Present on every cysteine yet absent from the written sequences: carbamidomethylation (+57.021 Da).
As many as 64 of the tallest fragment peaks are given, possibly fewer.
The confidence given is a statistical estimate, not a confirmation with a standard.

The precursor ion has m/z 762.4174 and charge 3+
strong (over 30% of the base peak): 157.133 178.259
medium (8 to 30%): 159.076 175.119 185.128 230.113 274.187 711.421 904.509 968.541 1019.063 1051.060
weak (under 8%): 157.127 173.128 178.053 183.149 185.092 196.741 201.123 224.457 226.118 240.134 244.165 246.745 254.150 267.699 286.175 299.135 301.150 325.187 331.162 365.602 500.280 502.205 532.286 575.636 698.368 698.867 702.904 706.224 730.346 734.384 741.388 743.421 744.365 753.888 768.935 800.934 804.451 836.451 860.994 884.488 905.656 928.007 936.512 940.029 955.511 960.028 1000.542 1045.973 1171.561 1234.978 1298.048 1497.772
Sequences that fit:
1. AITGASLADIM(ox)AKRNQKPEVR	90%
Modifications: oxidation on M11 | Formula: C96H169N31O31S | Calculated monoisotopic mass: 2284.2321 Da | Explained intensity: 47% | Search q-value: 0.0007 | Source protein: Large ribosomal subunit protein eL24 (RPL24, P83731) | Residues: 81-101 | Species: Homo sapiens | Stretches of unproven order: A1-I2, G4-A5, S6-L7, I10-K17, P18-E19
Matched peaks: a2+ (157.133), b2+ (185.128), y19-CH4SO++ (1019.063), y1+ (175.119), y2+ (274.187), y19++ (1051.060), y18-CH4SO++ (968.541), y12-CH4SO++ (711.421), y16-CH4SO++ (904.509), internal TGA (230.113), y16++ (936.512), y14++ (836.451), y14-CH4SO++ (804.451), y13++ (800.934), y18++ (1000.542), y13-CH4SO++ (768.935), b4-H2O+ (325.187), y12++ (743.421), b3+ (286.175), y4+ (500.280), b17-H2O++ (884.488)

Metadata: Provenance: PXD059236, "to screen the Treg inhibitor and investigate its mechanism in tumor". The sample was taken from Homo sapiens. Recorded for this sample: strain: HEK293T expressing RUNX1-Clu-Myc; genotype: overexpression of RUNX1-Clu-Myc; treatment: MG132 then Lanatoside C; dose: MG132 5 µM; time: MG132 1 h, then Lanatoside C 6 h. Cleavage enzyme: trypsin. Mass spectrometer: Orbitrap Fusion Lumos. Fragmentation method: HCD.